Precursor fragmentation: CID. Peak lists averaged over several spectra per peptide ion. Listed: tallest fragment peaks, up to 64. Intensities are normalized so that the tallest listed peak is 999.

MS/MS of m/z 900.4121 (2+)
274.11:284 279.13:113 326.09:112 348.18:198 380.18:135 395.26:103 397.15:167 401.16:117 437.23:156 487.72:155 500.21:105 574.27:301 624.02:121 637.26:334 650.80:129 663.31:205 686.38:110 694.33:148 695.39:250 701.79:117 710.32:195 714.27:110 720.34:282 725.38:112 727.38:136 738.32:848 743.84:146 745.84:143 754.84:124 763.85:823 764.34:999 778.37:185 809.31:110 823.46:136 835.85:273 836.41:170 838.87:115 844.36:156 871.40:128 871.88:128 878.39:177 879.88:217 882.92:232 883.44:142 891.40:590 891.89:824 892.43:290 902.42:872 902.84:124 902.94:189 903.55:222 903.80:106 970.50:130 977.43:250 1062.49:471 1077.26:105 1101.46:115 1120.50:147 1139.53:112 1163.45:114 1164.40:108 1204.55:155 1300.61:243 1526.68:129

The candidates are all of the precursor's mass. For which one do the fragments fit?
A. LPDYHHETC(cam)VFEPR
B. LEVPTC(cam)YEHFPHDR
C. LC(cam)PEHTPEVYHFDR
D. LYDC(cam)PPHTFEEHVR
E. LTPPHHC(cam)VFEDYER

Option: C; peptide: LC(cam)PEHTPEVYHFDR. How many b and y ions match? 0 for A, 0 for B, 12 for C, 2 for D and 0 for E.

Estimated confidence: 99%
Peaks accounted for: 437.23: y3 +FDR, 574.27: y4 +H, 836.41: y6 +VY, 1062.49: y8 +PE, 1300.61: y10 +HT, 650.80: y10^2, 1526.68: y12 +PE, 763.85: y12^2, 274.11: b2 +LC(cam), 500.21: b4 +PE, 637.26: b5 +H, 738.32: b6 +T, 754.84: y12-H2O^2, 710.32: a6, 891.40: p-H2O^2, 891.89: p-NH3^2, 764.34: y12^2+i